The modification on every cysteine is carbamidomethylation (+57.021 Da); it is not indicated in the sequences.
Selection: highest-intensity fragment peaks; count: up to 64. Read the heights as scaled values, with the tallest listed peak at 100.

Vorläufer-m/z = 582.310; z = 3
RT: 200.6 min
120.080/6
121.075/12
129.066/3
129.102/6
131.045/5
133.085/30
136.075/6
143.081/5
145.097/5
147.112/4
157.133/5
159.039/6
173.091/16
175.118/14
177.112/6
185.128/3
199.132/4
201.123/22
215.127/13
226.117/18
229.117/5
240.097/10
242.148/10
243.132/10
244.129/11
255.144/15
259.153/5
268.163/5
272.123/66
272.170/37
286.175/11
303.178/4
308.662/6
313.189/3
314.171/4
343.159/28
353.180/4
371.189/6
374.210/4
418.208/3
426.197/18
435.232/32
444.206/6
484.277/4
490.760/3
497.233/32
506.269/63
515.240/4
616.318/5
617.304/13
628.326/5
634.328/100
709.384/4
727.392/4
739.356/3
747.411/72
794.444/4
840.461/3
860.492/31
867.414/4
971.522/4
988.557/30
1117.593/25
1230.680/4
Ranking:
* (carb)-DLATALEQLLQAYPR	0.99
Calculated monoisotopic mass: 1743.9155 Da | Bonds covered: 14 of 14
Annotated peaks:
a1+: 131.045
imm. Y: 136.075
internal-AT-CO: 145.097
internal-LA-CO: 157.133
b1+: 159.039
internal-AT: 173.091
y1+: 175.118
internal-LA: 185.128
internal-QL: 242.148
internal-LE: 243.132
a2+: 244.129
y2-NH3+: 255.144
internal-LAT-H2O: 268.163
b2+: 272.123
y2+: 272.170
internal-LAT: 286.175
internal-ALE: 314.171
b3+: 343.159
internal-LEQ-H2O: 353.180
internal-LEQ: 371.189
y6++: 374.210
y3-NH3+: 418.208
b4-H2O+: 426.197
y3+: 435.232
b4+: 444.206
internal-LEQL: 484.277
b5-H2O+: 497.233
y4+: 506.269
b5+: 515.240
y5-NH3+: 617.304
b6+: 628.326
y5+: 634.328
b7-H2O+: 739.356
y6+: 747.411
y7+: 860.492
b8-H2O+: 867.414
y8-NH3+: 971.522
y8+: 988.557
y9+: 1117.593
y10+: 1230.680

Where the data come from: The sample originates from Homo sapiens. Conditions of this sample: run type: fraction series; strain: HEK293; material: cells; dose: 1 mg peptide; fraction: 01. Digestion of the proteins employed trypsin. Fragmentation | HCD.